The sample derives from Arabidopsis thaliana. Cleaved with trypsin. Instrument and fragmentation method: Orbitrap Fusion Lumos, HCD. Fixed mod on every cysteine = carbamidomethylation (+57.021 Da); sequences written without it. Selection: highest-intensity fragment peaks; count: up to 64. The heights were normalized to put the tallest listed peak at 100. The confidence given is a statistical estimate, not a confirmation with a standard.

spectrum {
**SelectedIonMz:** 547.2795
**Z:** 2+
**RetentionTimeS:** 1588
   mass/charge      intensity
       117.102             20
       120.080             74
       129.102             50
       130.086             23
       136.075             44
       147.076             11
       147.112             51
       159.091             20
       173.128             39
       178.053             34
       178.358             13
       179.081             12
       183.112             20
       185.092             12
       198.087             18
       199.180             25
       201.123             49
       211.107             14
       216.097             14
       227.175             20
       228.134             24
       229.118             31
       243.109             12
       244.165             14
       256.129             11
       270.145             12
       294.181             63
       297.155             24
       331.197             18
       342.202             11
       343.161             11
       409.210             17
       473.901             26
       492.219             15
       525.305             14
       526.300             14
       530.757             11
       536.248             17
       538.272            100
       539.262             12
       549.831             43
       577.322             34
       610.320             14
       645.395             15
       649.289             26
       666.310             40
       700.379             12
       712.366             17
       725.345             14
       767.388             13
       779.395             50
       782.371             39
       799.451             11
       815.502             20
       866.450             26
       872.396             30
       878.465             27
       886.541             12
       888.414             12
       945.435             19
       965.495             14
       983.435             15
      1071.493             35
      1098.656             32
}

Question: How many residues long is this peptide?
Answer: Number of residues: 9.

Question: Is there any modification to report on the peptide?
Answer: Negative.

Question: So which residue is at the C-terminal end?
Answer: It is lysine (K).

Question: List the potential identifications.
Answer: QSVLQEDFK (confidence 99%)

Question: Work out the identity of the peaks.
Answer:
precursor-H2O++ 538.272
imm(F) 120.080
y2 294.181
y1 147.112
y1-H2O 129.102
y6 779.395
y5 666.310
b7-H2O 782.371
y7 878.465
y5-NH3 649.289
b3-H2O 297.155
y1-NH3 130.086
b2-H2O 198.087
y3 409.210
y8 965.495
b2 216.097

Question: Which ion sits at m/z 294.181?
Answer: For m/z 294.181, the assignment is y2: the last 2 residues (FK), charge 1+.

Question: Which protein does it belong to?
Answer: Proteasome subunit alpha type-6-B (PAA2, O81147), residues 203 to 211; number of other genes with the same peptide: 3.